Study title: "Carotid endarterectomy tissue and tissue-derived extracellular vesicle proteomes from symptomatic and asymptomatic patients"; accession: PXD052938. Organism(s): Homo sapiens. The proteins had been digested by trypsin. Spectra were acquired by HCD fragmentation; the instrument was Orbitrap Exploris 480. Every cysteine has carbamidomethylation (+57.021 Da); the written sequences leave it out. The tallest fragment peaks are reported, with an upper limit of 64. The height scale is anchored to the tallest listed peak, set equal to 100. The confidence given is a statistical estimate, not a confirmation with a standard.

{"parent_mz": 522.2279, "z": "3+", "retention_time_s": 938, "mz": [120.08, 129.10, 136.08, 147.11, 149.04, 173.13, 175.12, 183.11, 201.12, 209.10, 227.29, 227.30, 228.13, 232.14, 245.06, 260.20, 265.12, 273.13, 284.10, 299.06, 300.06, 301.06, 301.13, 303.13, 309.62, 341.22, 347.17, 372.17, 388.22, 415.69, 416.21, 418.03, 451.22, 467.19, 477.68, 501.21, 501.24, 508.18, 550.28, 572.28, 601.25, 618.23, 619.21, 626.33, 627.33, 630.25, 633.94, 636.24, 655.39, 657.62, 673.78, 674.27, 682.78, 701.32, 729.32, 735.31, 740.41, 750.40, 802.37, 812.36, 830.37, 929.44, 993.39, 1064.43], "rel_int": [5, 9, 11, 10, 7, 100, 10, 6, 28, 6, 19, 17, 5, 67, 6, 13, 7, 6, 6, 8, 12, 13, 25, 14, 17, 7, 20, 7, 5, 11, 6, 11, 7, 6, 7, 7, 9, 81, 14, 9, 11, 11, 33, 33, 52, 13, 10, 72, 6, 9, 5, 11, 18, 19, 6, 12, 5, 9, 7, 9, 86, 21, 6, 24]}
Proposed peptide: TVYHAEEVQ(deam)CDGR
Assignment confidence: moderate, 70%
Other contenders: anything else - very low, 30%
Neutral mass: 1563.662 Da
Peak annotations: [(136.08, "imm. Y"), (173.13, "a2"), (175.12, "y1"), (183.11, "b2-H2O"), (201.12, "b2"), (209.10, "int HA"), (232.14, "y2"), (273.13, "int YH-CO"), (301.13, "int YH"), (309.62, "y5-H2O(2+)"), (347.17, "y3"), (372.17, "int YHA"), (415.69, "b7(2+)"), (467.19, "int HAEE"), (501.21, "int YHAE"), (501.24, "b4"), (572.28, "b5"), (601.25, "y10(2+)"), (618.23, "y5-H2O"), (619.21, "y5-NH3"), (636.24, "y5"), (673.78, "y11-H2O(2+)"), (674.27, "y11-NH3(2+)"), (682.78, "y11(2+)"), (701.32, "b6"), (735.31, "y6"), (802.37, "a7"), (812.36, "b7-H2O"), (830.37, "b7"), (929.44, "b8"), (993.39, "y8"), (1064.43, "y9")]